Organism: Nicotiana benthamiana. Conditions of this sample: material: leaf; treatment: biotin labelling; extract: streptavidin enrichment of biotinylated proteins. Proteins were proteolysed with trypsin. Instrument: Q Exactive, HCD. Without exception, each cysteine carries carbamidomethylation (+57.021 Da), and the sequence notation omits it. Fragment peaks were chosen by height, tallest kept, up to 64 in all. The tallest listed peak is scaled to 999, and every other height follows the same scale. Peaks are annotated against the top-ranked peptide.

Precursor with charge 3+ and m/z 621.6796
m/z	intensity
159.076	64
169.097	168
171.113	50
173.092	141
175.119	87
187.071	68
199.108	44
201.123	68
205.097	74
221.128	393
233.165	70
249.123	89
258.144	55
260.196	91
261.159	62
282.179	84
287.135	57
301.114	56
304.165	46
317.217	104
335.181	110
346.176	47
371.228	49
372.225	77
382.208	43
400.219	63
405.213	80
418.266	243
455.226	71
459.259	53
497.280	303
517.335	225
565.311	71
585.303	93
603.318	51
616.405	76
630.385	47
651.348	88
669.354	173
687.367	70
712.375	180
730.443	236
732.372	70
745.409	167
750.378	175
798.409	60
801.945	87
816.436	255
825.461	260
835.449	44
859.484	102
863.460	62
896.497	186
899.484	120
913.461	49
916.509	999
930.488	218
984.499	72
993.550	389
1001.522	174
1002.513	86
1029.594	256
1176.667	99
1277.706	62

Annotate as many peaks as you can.
y2 at 260.196; y3 at 317.217; y4 at 418.266; y5 at 517.335; y6 at 616.405; y7 at 730.443; y8 at 859.484; y9 at 916.509; y10 at 1029.594; y11 at 1176.667; y12 at 1277.706; b2 at 173.092; b4 at 287.135; b5 at 400.219; b8 at 687.367; y4-NH3²⁺ at 201.123; y9-NH3 at 899.484; b5-H2O at 382.208; b8-H2O at 669.354; a5 at 372.225; internal-TG at 159.076; internal-GI at 171.113; internal-GE at 187.071; internal-TF-CO at 221.128; internal-FL-CO at 233.165; internal-TF at 249.123; internal-GIS at 258.144; internal-FL at 261.159; internal-GEN at 301.114; internal-VTGL at 371.228

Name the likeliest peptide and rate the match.
TAGGISVTFLGENVVTGLK
Estimated probability: 99%
Apparently also in the isolation window: FGVTPTFLANADQLEIK (3+, m/z 622.00): b2 at 205.097; b3 at 304.165; b4 at 405.213; y5 at 630.385; y6 at 745.409; b7 at 750.378; b8 at 863.460; y8 at 930.488; y9 at 1001.522